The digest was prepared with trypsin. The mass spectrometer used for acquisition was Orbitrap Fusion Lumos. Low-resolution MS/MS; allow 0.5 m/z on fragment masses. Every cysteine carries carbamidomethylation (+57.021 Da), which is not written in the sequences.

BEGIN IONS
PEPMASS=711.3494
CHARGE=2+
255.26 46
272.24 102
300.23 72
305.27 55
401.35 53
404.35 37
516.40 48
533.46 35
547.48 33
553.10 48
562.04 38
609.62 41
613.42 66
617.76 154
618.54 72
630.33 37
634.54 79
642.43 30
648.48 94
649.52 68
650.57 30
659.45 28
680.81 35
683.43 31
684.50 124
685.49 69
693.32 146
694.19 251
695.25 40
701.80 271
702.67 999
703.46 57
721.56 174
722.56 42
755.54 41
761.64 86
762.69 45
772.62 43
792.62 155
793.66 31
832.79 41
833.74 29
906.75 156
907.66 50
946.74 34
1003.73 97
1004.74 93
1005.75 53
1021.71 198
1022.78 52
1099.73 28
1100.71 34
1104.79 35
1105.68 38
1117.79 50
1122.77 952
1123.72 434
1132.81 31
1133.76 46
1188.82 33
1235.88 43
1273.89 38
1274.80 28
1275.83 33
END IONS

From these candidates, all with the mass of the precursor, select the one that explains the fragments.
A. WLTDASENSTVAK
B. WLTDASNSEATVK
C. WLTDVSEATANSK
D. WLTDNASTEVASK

Answer: D (WLTDNASTEVASK). b and y ions matched to peaks: 12 for A, 13 for B, 14 for C and 20 for D.

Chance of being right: 0.99
Assignments: 305.27: y3+ +ASK | 404.35: y4+ +V | 533.46: y5+ +E | 634.54: y6+ +T | 721.56: y7+ +S | 792.62: y8+ +A | 906.75: y9+ +N | 1021.71: y10+ +D | 1122.77: y11+ +T | 562.04: y11++ | 1235.88: y12+ +L | 300.23: b2+ +WL | 401.35: b3+ +T | 516.40: b4+ +D | 630.33: b5+ +N | 1117.79: b10+ | 1188.82: b11+ +A | 1275.83: b12+ +S | 1003.73: y10-H2O+ | 1104.79: y11-H2O+ | 1105.68: y11-NH3+ | 613.42: b5-NH3+ | 683.43: b6-H2O+ | 684.50: b6-NH3+ | 1099.73: b10-H2O+ | 1100.71: b10-NH3+ | 272.24: a2+ | 702.67: prec-H2O++ | 685.49: b6-NH3+ M+1 | 722.56: y7+ M+1 | 793.66: y8+ M+1 | 907.66: y9+ M+1 | 1022.78: y10+ M+1 | 1123.72: y11+ M+1